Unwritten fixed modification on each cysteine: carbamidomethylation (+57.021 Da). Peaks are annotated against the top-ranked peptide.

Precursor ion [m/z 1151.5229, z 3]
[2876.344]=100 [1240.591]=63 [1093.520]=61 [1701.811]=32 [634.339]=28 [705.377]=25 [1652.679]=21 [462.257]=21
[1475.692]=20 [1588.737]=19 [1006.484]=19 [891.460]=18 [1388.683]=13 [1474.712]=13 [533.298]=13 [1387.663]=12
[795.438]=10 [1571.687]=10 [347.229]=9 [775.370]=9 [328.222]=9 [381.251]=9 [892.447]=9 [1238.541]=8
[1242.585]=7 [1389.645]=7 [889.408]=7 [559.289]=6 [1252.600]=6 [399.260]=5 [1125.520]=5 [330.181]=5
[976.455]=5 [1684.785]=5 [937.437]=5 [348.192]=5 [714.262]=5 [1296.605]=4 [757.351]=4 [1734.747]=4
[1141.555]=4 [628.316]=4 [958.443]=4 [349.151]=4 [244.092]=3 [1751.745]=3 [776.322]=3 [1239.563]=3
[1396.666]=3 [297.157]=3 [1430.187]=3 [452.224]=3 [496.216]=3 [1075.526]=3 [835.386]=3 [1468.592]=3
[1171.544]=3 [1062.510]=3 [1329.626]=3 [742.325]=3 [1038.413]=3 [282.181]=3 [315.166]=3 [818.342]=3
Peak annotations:
- int. DQ, 244.092
- int. LNS-18, 297.157
- int. LNS, 315.166
- b3, 328.222
- y3, 347.229
- int. NSF, 349.151
- b4-18, 381.251
- b4, 399.260
- y4, 462.257
- int. NSFF, 496.216
- y5, 533.298
- b5, 559.289
- b6-18, 628.316
- y6, 634.339
- y7, 705.377
- b7-18, 757.351
- b7, 775.370
- b9, 889.408
- y8, 891.460
- y16-17^2+, 892.447
- b10-18, 958.443
- b10, 976.455
- y9, 1006.484
- y10-18, 1075.526
- y10, 1093.520
- b12, 1238.541
- y11, 1240.591
- y12, 1387.663
- y13, 1474.712
- y14-17, 1571.687
- y14, 1588.737
- b17, 1652.679
- y15-17, 1684.785
- y15, 1701.811
- b18-17, 1734.747
- b18, 1751.745
Shortlist:
#1 LITACSEGGSFDGGDQGVLNSFFSDWATADISK	secure, 99%
Modified residues: only the fixed ones
Molecular formula: C150H222N38O54S
Monoisotopic mass: 3451.5514 Da
Matched intensity: 67%
From protein: glycogenin glucosyltransferase (gyg1a, Q803Q1)
Location: 149-181
Species: Danio rerio
Stretches of unproven order: L1-T3, S6-E7, F11-D12, G13-G17, I31-K33

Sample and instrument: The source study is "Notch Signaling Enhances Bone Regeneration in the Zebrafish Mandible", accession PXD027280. The sample analysed here came from Danio rerio. Sample details: material: regenerating mandible tissue. Enzyme: trypsin. Acquisition was done on Q Exactive HF. The software merged each recognised isotope cluster into one peak at charge 1.